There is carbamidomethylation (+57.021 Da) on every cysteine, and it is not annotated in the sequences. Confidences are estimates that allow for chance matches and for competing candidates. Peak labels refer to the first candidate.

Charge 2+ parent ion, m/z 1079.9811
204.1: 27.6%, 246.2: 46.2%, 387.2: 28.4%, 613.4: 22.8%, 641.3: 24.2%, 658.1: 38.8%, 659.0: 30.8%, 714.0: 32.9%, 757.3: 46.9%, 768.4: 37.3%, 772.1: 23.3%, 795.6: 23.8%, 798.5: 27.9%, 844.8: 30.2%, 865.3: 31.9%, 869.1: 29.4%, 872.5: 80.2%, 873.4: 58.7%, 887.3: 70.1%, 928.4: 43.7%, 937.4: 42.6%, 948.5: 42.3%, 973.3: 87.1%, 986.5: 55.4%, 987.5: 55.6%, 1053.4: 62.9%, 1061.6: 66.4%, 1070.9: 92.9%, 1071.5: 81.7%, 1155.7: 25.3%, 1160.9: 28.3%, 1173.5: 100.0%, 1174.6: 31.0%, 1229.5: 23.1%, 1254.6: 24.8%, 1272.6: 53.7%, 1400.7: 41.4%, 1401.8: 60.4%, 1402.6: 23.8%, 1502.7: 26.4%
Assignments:
246.2 y2
613.4 y5
757.3 y7
872.5 y8
987.5 y9
1173.5 y10
1272.6 y11
1400.7 y13
937.4 y18++
973.3 y19++
887.3 b10
986.5 b11
1254.6 y11-H2O
641.3 b7-NH3
798.5 b9-H2O
387.2 a4
1070.9 parent-H2O++
1174.6 y10 M+1
Matches:
1. LTAEGGETGAVWDDGSHDDVK (prob. 99%)
Modified residues: none; Mass error: +1.2 ppm; Intensity explained: 52%; Bonds covered: 10 of 20; Protein: Jacalin-related lectin 34 (JAL34, O04310); Species: Arabidopsis thaliana; Precursor neutral mass: 2157.948 Da

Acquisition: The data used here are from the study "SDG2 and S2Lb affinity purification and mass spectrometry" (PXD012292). The sample was taken from Arabidopsis thaliana. Recorded for this sample: material: seedlings; time: 10 days old. The protease used was trypsin. Acquisition instrument: Orbitrap Fusion. The fragment scans are low resolution (about ±0.5 m/z).